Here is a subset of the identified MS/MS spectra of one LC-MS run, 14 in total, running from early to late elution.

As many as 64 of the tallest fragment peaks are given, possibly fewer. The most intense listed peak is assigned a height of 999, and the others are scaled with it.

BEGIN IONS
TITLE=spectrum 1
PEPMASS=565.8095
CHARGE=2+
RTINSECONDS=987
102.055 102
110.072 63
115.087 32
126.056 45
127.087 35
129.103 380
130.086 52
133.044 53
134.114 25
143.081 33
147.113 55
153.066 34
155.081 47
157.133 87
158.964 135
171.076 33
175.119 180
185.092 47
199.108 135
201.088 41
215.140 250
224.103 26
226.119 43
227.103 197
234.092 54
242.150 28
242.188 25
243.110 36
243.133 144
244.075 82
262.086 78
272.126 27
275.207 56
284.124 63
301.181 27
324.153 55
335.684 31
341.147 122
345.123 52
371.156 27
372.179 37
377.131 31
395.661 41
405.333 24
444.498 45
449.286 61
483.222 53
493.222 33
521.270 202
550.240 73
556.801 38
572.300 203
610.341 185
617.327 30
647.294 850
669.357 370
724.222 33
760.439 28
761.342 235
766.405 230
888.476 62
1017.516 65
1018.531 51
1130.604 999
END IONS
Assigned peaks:
147.113: y1
275.207: y2
888.476: y7
1017.516: y8
243.133: b2
372.179: b3
129.103: y1-H2O
130.086: y1-NH3
215.140: a2
556.801: precursor-H2O++
1130.604: precursor
102.055: Imm-E
Leading candidate: IEEIQNEKK (confidence 0.90)
Mods: none; Monoisotopic mass: 1129.5979 Da; Precursor error: +5.8 ppm; Precursor neutral mass: 1129.604 Da

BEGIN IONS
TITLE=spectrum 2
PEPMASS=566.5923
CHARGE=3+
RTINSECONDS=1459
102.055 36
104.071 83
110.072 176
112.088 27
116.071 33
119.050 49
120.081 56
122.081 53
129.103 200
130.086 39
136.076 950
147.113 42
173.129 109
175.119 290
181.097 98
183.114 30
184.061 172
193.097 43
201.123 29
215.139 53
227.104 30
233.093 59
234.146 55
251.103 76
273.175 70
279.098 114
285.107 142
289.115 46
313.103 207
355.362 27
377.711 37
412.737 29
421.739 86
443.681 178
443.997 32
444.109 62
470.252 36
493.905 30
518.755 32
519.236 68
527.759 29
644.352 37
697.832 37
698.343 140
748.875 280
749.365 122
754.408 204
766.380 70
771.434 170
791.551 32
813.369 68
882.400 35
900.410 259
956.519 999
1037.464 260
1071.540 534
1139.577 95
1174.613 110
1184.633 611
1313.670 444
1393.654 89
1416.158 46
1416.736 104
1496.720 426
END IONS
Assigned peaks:
175.119: y1
698.343: y6
813.369: y7
900.410: y8
1037.464: y9
519.236: y9++
201.123: b2
882.400: y8-H2O
183.114: b2-H2O
173.129: a2
289.115: internal-SSN
110.072: Imm-H
112.088: Imm-R-NH3
136.076: Imm-Y
Leading candidate: ISSNMQHSDSSYSVR (confidence 0.90)
Mods: none; Monoisotopic mass: 1696.7475 Da; Precursor error: +4.5 ppm; Precursor neutral mass: 1696.755 Da

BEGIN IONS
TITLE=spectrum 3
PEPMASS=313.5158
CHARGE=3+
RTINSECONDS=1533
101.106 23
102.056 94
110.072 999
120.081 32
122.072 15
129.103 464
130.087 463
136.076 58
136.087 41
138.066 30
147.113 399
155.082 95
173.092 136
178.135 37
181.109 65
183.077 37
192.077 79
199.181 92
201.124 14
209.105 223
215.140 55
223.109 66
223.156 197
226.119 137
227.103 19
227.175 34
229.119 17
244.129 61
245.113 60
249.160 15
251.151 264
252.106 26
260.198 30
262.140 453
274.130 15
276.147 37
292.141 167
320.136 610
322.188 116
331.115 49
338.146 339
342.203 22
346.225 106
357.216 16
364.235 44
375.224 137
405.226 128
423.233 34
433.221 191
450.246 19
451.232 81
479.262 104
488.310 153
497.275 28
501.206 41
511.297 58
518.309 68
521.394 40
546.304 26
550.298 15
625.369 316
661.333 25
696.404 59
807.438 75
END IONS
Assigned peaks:
147.113: y1
262.140: y2
375.224: y3
488.310: y4
625.369: y5
696.404: y6
451.232: b4
226.119: b4++
129.103: y1-H2O
130.087: y1-NH3
244.129: y2-H2O
245.113: y2-NH3
357.216: y3-H2O
807.438: y7-H2O
433.221: b4-H2O
546.304: b5-H2O
215.140: a2
423.233: a4
181.109: internal-AH-CO
199.181: internal-LI-CO
201.124: internal-ID-CO
209.105: internal-AH
223.156: internal-HL-CO
227.175: internal-LI
229.119: internal-ID
251.151: internal-HL
320.136: internal-EAH-H2O
322.188: internal-AHL
338.146: internal-EAH
342.203: internal-LID
364.235: internal-HLI
479.262: internal-HLID
101.106: Imm-K
102.056: Imm-E
110.072: Imm-H
Leading candidate: IEAHLIDK (confidence 0.99)
Mods: none; Monoisotopic mass: 937.5233 Da; Precursor error: +2.4 ppm; Precursor neutral mass: 937.526 Da

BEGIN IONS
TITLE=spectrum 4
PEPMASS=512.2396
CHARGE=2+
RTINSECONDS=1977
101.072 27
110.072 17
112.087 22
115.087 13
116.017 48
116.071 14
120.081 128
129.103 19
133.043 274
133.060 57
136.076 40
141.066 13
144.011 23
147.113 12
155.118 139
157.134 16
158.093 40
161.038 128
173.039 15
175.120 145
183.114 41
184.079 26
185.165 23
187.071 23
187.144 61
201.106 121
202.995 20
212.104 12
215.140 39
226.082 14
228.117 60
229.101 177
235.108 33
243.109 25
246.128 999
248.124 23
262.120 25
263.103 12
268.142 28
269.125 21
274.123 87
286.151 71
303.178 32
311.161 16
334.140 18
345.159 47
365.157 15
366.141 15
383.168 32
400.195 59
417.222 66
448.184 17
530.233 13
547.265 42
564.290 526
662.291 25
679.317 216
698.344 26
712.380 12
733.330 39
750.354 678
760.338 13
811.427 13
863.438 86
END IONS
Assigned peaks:
175.120: y1
303.178: y2
417.222: y3
564.290: y4
679.317: y5
750.354: y6
863.438: y7
274.123: b2
345.159: b3
158.093: y1-NH3
286.151: y2-NH3
400.195: y3-NH3
547.265: y4-NH3
662.291: y5-NH3
733.330: y6-NH3
133.043: a1
246.128: a2
187.071: internal-AD
235.108: internal-DF-CO
243.109: internal-NQ
262.120: internal-FN
263.103: internal-DF
334.140: internal-ADF
448.184: internal-ADFN
101.072: Imm-Q
112.087: Imm-R-NH3
120.081: Imm-F
Leading candidate: C[Carbamidomethyl]LADFNQR (confidence 0.99)
Mods: carbamidomethylation on C1; Monoisotopic mass: 1022.4604 Da; Precursor error: +4.2 ppm; Precursor neutral mass: 1022.465 Da

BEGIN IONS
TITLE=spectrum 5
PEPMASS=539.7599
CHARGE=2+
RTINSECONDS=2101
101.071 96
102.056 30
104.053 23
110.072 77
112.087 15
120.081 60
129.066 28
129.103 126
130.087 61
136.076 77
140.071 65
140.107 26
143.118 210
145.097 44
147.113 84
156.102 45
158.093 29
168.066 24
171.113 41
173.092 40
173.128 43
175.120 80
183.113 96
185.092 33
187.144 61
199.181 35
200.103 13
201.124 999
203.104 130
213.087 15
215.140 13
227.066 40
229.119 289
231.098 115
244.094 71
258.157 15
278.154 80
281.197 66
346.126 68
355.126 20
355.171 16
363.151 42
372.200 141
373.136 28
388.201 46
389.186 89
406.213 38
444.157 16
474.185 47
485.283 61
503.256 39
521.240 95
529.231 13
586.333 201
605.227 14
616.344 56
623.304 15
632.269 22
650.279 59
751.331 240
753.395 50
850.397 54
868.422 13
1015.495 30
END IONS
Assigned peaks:
147.113: y1
278.154: y2
406.213: y3
521.240: y4
650.279: y5
751.331: y6
850.397: y7
229.119: b2
129.103: y1-H2O
130.087: y1-NH3
388.201: y3-H2O
389.186: y3-NH3
632.269: y5-H2O
201.124: a2
203.104: internal-TE-CO
213.087: internal-TE-H2O
231.098: internal-TE
244.094: internal-DQ
346.126: internal-TED
355.126: internal-EDQ-H2O
373.136: internal-EDQ
474.185: internal-TEDQ
101.071: Imm-Q
102.056: Imm-E
104.053: Imm-M
Leading candidate: DLVTEDQMK (confidence 0.99)
Mods: none; Monoisotopic mass: 1077.5012 Da; Precursor error: +3.7 ppm; Precursor neutral mass: 1077.505 Da

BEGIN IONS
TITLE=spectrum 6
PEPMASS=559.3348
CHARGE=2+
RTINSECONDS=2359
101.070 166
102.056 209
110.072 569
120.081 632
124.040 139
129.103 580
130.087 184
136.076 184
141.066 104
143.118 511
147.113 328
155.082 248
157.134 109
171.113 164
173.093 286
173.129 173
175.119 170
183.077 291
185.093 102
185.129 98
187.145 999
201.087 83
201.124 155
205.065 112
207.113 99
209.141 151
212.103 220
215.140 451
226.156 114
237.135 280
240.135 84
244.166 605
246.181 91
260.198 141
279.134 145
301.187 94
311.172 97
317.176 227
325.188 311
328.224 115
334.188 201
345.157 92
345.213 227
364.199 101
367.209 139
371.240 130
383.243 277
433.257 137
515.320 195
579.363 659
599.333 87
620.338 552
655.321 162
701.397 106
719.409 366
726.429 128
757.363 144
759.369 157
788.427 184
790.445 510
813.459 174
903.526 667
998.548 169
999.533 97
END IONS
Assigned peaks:
175.119: y1
620.338: y6
719.409: y7
790.445: y8
903.526: y9
215.140: b2
328.224: b3
701.397: y7-H2O
187.145: a2
Leading candidate: TILAVGTTSVR (confidence 0.99)
Mods: none; Monoisotopic mass: 1116.6503 Da; Precursor error: +4.3 ppm; Precursor neutral mass: 1116.655 Da
Likely interfering peptide: EAGITGM[Oxidation]GGASFPVHVK (3+, m/z 558.62): y1 147.113, b2 201.087, y2 246.181, y3 383.243, y5 579.363, y6 726.429, y7 813.459, y10 998.548

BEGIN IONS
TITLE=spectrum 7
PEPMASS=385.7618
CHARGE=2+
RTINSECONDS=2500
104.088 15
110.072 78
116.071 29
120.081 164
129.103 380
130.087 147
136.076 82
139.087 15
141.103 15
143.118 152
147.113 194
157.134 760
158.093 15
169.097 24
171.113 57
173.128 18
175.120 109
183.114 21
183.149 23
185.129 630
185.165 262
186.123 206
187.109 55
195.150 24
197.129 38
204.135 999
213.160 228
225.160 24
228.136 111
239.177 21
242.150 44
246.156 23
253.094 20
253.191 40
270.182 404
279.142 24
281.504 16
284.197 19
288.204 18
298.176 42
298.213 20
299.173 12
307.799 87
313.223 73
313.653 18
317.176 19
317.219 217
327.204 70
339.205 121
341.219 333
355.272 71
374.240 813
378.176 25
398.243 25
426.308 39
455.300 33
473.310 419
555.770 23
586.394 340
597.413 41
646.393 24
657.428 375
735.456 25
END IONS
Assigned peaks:
147.113: y1
204.135: y2
317.219: y3
374.240: y4
473.310: y5
586.394: y6
657.428: y7
185.129: b2
298.213: b3
129.103: y1-H2O
130.087: y1-NH3
186.123: y2-H2O
187.109: y2-NH3
157.134: a2
143.118: internal-GI-CO
171.113: internal-GI
185.165: internal-LV-CO
213.160: internal-LV
228.136: internal-GIG
270.182: internal-LVG
284.197: internal-ALV
327.204: internal-VGIG
341.219: internal-ALVG
Leading candidate: IALVGIGK (confidence 0.99)
Mods: none; Monoisotopic mass: 769.5062 Da; Precursor error: +3.7 ppm; Precursor neutral mass: 769.509 Da

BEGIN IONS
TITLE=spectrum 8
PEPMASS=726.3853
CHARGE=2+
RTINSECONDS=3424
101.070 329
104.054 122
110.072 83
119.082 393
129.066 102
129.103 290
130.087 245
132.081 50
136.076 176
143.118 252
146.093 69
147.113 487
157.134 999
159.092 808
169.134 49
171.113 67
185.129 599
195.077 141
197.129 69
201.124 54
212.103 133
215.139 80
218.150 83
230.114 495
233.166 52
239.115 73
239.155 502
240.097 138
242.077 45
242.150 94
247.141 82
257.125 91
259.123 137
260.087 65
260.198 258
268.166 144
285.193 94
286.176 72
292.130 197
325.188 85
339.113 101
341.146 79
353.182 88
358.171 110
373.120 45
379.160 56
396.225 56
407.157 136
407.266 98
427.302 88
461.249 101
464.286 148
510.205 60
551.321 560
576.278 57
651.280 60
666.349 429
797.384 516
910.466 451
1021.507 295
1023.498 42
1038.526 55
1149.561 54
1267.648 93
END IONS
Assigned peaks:
147.113: y1
260.198: y2
407.266: y3
464.286: y4
551.321: y5
666.349: y6
797.384: y7
910.466: y8
1038.526: y9
1267.648: y11
185.129: b2
286.176: b3
129.103: y1-H2O
130.087: y1-NH3
1021.507: y9-NH3
1149.561: y10-NH3
268.166: b3-H2O
396.225: b4-H2O
157.134: a2
197.129: internal-LT-H2O
212.103: internal-TQ-H2O
215.139: internal-LT
230.114: internal-TQ
242.077: internal-DSG-H2O
242.150: internal-QL
257.125: internal-QQ
260.087: internal-DSG
292.130: internal-SGF
358.171: internal-TQQ
407.157: internal-DSGF
101.070: Imm-Q
104.054: Imm-M
Leading candidate: ALTQQLMDSGFIK (confidence 0.99)
Mods: none; Monoisotopic mass: 1450.7490 Da; Precursor error: +4.9 ppm; Precursor neutral mass: 1450.756 Da

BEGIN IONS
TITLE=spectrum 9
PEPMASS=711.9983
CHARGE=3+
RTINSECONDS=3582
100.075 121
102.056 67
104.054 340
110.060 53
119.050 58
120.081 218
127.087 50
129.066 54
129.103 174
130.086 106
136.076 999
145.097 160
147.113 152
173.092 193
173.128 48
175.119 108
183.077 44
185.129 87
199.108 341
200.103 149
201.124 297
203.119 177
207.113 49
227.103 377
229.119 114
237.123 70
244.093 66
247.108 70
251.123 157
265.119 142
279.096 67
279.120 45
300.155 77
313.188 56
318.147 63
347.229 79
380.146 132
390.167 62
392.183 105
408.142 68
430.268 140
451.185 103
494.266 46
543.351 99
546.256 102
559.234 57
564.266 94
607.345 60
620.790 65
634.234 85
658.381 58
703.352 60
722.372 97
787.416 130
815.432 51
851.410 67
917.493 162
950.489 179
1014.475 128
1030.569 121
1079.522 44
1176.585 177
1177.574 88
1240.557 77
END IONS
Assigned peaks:
147.113: y1
347.229: y3
494.266: y4
607.345: y5
722.372: y6
851.410: y7
1014.475: y8
1240.557: y10
620.790: y10++
173.092: b2
451.185: b4
564.266: b5
129.103: y1-H2O
130.086: y1-NH3
430.268: y4-CH4SO
543.351: y5-CH4SO
658.381: y6-CH4SO
787.416: y7-CH4SO
1079.522: y9-CH4SO
318.147: b3-H2O
546.256: b5-H2O
145.097: a2
300.155: internal-DLA
313.188: internal-LAQ
380.146: internal-TYD
390.167: internal-PEY
392.183: internal-YDL
408.142: internal-YED
634.234: internal-PEYED
102.056: Imm-E
104.054: Imm-M
136.076: Imm-Y
Leading candidate: ATYDLAQMPEYEDLM[Oxidation]TVK (confidence 0.99)
Mods: oxidation on M15; Monoisotopic mass: 2132.9646 Da; Precursor error: +4.0 ppm; Precursor neutral mass: 2132.973 Da

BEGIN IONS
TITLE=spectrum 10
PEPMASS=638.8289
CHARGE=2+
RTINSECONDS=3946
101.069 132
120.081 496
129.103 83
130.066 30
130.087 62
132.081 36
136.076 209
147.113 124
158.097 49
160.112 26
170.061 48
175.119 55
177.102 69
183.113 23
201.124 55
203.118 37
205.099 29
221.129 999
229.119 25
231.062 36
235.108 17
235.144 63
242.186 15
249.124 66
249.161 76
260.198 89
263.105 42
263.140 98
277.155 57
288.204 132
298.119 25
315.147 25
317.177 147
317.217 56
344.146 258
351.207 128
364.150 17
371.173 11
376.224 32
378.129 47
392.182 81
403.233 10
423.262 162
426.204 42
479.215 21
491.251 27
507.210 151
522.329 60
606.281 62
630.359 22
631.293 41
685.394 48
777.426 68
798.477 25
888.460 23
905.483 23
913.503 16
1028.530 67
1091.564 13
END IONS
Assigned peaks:
147.113: y1
260.198: y2
423.262: y3
522.329: y4
685.394: y5
798.477: y6
913.503: y7
1028.530: y8
249.124: b2
364.150: b3
129.103: y1-H2O
130.087: y1-NH3
242.186: y2-H2O
221.129: a2
201.124: internal-DL-CO
229.119: internal-DL
231.062: internal-DD
235.108: internal-FD-CO
235.144: internal-YV-CO
249.161: internal-LY-CO
263.105: internal-FD
263.140: internal-YV
277.155: internal-LY
344.146: internal-DDL
376.224: internal-LYV
378.129: internal-FDD
392.182: internal-DLY
426.204: internal-YVY
491.251: internal-DLYV
507.210: internal-DDLY
120.081: Imm-F
136.076: Imm-Y
Leading candidate: TFDDLYVYLK (confidence 0.99)
Mods: none; Monoisotopic mass: 1275.6387 Da; Precursor error: +3.6 ppm; Precursor neutral mass: 1275.643 Da

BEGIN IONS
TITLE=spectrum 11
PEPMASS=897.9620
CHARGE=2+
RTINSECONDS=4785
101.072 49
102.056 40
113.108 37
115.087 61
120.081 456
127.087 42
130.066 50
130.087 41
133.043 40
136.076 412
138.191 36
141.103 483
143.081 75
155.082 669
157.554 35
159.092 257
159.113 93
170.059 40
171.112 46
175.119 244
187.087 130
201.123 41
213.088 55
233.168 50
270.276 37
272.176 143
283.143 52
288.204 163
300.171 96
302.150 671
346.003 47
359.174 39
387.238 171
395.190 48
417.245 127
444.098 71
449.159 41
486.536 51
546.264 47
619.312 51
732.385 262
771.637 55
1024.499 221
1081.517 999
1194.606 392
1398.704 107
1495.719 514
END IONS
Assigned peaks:
175.119: y1
288.204: y2
417.245: y3
619.312: y5
732.385: y6
1024.499: y8
1081.517: y9
1194.606: y10
1398.704: y12
300.171: b2
272.176: a2
127.087: internal-PG-CO
155.082: internal-PG
171.112: internal-IG
201.123: internal-LS
302.150: internal-PGF
102.056: Imm-E
120.081: Imm-F
136.076: Imm-Y
159.092: Imm-W
Leading candidate: LWPGFIGYELSDEIR (confidence 0.95)
Mods: none; Monoisotopic mass: 1793.8988 Da; Precursor error: +5.9 ppm; Precursor neutral mass: 1793.909 Da

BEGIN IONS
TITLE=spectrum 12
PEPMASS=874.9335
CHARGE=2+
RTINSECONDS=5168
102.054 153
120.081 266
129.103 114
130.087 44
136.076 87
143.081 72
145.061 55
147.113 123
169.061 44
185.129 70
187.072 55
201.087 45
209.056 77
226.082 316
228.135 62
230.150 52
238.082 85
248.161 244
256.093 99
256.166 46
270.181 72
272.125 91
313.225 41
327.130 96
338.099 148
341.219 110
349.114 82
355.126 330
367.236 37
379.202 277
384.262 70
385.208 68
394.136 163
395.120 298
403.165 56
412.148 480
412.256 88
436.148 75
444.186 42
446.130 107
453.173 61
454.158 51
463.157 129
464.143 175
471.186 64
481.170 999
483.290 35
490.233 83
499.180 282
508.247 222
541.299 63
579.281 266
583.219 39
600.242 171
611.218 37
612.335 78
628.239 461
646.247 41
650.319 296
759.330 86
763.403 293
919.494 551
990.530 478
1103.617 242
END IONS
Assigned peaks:
147.113: y1
248.161: y2
379.202: y3
508.247: y4
579.281: y5
650.319: y6
763.403: y7
919.494: y9
990.530: y10
1103.617: y11
226.082: b2
355.126: b3
412.148: b4
499.180: b5
646.247: b6
759.330: b7
129.103: y1-H2O
130.087: y1-NH3
230.150: y2-H2O
490.233: y4-H2O
209.056: b2-NH3
338.099: b3-NH3
394.136: b4-H2O
395.120: b4-NH3
481.170: b5-H2O
628.239: b6-H2O
327.130: a3
471.186: a5
143.081: internal-AA
145.061: internal-GS
169.061: internal-EG-H2O
185.129: internal-LA
187.072: internal-EG
201.087: internal-AE
228.135: internal-AGV
256.166: internal-LAA
270.181: internal-GVL
272.125: internal-AAE
341.219: internal-LAGV
385.208: internal-LAAE
403.165: internal-AAEM
102.054: Imm-E
120.081: Imm-F
Leading candidate: [Gln->pyro-Glu]-QNEGSFLAGVLAAEMTK (confidence 0.99)
Mods: cyclisation to pyroglutamate on the N-terminus; Monoisotopic mass: 1747.8451 Da; Precursor error: +4.2 ppm; Precursor neutral mass: 1747.852 Da

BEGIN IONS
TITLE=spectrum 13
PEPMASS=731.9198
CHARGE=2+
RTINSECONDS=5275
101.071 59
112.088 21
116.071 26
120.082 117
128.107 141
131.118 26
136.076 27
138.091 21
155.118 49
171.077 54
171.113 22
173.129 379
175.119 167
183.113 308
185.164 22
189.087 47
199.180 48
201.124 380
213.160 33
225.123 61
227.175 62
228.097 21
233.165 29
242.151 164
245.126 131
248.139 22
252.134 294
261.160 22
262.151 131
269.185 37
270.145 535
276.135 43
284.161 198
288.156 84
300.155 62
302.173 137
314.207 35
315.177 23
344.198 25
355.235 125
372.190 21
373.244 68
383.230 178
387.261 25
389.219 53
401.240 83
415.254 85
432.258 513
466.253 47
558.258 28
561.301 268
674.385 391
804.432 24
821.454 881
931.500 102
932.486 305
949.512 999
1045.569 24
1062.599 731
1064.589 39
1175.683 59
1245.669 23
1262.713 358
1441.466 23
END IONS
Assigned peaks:
175.119: y1
262.151: y2
432.258: y4
561.301: y5
674.385: y6
821.454: y7
949.512: y8
1062.599: y9
1175.683: y10
1262.713: y11
201.124: b2
288.156: b3
401.240: b4
245.126: y2-NH3
804.432: y7-NH3
931.500: y8-H2O
932.486: y8-NH3
466.253: y8-H2O++
1045.569: y9-NH3
183.113: b2-H2O
270.145: b3-H2O
383.230: b4-H2O
173.129: a2
373.244: a4
171.077: internal-TS-H2O
171.113: internal-GI
189.087: internal-TS
199.180: internal-LL-CO
227.175: internal-LL
233.165: internal-FI-CO
242.151: internal-LQ
248.139: internal-QF-CO
261.160: internal-FI
276.135: internal-QF
284.161: internal-TSL-H2O
300.155: internal-IEG
302.173: internal-TSL
314.207: internal-SLL
355.235: internal-LLQ
389.219: internal-LQF
415.254: internal-TSLL
101.071: Imm-Q
112.088: Imm-R-NH3
120.082: Imm-F
Leading candidate: VTSLLQFIEGISR (confidence 0.99)
Mods: none; Monoisotopic mass: 1461.8191 Da; Precursor error: +4.0 ppm; Precursor neutral mass: 1461.825 Da

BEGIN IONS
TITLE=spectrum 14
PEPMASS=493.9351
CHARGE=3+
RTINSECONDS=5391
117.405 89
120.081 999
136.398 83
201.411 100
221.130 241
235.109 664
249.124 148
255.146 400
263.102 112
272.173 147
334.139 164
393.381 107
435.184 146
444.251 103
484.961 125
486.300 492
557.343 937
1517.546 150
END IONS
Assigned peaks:
272.173: y2
486.300: y4
557.343: y5
263.102: b2
255.146: y2-NH3
235.109: a2
221.130: internal-FT-CO
249.124: internal-FT
334.139: internal-FAD
120.081: Imm-F
Leading candidate: DFTFADIIATLPR (confidence 0.90)
Mods: none; Monoisotopic mass: 1478.7769 Da; Precursor error: +4.4 ppm; Precursor neutral mass: 1478.783 Da

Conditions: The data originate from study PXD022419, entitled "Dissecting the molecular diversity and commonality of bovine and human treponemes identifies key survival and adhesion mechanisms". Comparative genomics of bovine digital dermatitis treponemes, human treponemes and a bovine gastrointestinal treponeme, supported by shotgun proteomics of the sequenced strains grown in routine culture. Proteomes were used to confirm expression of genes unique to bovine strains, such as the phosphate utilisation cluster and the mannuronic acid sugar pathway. Experimental condition: material: cell pellet. The proteins had been digested by trypsin. Measured on Q Exactive.